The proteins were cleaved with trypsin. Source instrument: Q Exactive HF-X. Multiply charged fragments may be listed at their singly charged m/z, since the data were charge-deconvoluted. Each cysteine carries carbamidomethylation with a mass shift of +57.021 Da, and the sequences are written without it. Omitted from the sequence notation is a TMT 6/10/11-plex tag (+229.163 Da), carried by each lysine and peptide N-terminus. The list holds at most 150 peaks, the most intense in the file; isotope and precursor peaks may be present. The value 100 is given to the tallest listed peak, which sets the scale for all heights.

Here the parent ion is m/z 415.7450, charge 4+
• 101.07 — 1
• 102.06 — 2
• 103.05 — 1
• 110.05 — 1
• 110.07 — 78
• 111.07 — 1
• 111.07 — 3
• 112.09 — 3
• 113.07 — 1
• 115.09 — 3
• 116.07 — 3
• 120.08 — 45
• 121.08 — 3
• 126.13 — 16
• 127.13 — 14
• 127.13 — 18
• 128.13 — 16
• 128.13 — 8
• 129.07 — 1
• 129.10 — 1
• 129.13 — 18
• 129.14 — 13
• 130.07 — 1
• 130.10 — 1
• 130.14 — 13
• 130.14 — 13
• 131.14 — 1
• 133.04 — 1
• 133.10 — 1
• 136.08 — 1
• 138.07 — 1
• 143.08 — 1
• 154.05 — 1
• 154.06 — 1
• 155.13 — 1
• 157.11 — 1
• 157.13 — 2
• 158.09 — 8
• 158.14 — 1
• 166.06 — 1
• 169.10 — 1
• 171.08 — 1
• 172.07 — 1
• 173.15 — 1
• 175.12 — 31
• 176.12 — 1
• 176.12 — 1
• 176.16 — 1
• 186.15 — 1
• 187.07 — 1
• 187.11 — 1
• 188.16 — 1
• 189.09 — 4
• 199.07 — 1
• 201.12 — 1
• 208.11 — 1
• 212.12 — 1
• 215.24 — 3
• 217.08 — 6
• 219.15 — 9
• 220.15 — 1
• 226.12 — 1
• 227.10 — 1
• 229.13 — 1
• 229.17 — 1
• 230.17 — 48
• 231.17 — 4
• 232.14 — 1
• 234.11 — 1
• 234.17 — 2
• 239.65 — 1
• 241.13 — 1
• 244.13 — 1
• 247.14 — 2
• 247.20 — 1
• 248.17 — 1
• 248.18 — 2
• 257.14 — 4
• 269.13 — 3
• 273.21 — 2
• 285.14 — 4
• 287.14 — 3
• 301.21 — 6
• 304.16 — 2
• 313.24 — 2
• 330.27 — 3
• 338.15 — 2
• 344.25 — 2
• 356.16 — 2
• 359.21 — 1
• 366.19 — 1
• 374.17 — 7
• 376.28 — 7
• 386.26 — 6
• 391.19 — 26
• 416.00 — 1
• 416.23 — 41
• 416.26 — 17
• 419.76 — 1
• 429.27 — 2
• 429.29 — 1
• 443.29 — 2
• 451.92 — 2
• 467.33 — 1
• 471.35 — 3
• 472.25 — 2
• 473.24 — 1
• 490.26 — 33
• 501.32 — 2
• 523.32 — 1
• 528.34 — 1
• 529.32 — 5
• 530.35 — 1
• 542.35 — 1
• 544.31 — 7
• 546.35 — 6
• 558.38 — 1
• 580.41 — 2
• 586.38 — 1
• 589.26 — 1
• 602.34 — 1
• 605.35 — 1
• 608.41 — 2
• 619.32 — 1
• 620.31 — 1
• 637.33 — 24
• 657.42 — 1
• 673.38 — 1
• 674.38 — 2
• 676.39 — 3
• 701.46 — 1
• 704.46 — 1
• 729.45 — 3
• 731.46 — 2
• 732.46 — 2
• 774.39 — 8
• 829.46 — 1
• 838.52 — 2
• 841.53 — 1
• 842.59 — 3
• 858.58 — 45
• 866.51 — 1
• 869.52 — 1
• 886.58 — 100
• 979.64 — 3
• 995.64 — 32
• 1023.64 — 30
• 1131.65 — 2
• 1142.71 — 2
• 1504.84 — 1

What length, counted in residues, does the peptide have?
Residues: 10.

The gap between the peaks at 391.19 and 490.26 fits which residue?
The residue mass of valine (V) is 99.07, which matches the gap of 99.07.

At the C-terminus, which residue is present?
Arginine (R).

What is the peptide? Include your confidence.
ADIKHFVSER
Match confidence: 99%
Other candidates: none close

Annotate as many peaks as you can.
immonium E (102.06), immonium H (110.07), immonium H 13C (111.07), immonium R-NH3 (112.09), immonium F (120.08), immonium F 13C (121.08), reporter (126.13), reporter (127.13), reporter (127.13), reporter (128.13), reporter (128.13), reporter (129.13), reporter (129.14), reporter (130.14), reporter (130.14), reporter (131.14), y1-H2O (157.11), y1-NH3 (158.09), internal VS-H2O (169.10), y1 (175.12), y1 13C (176.12), internal VS (187.11), internal SE-CO (189.09), internal SE-H2O (199.07), internal SE (217.08), internal FV-CO (219.15), internal FV-CO 13C (220.15), whole tag (230.17), whole tag 13C (231.17), internal FV (247.14), internal HF-CO (257.14), a1 (273.21), internal HF (285.14), y2-NH3 (287.14), b1 (301.21), y2 (304.16), y3-NH3 (374.17), y3 (391.19), internal IK (471.35), y4-H2O (472.25), y4-NH3 (473.24), y4 (490.26), a3 (501.32), b3 (529.32), internal DIK (586.38), internal IKH (608.41), y5-H2O (619.32), y5-NH3 (620.31), y5 (637.33), y6 (774.39), a4 (858.58), b4 (886.58), a5 (995.64), b5 (1023.64), y7 (1131.65)

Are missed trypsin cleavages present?
1, namely after K4.

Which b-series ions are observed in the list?
b1, b3, b4 and b5.

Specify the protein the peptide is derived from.
Spermatogenesis-associated serine-rich protein 2 (SPATS2, Q86XZ4), residues 333 to 342.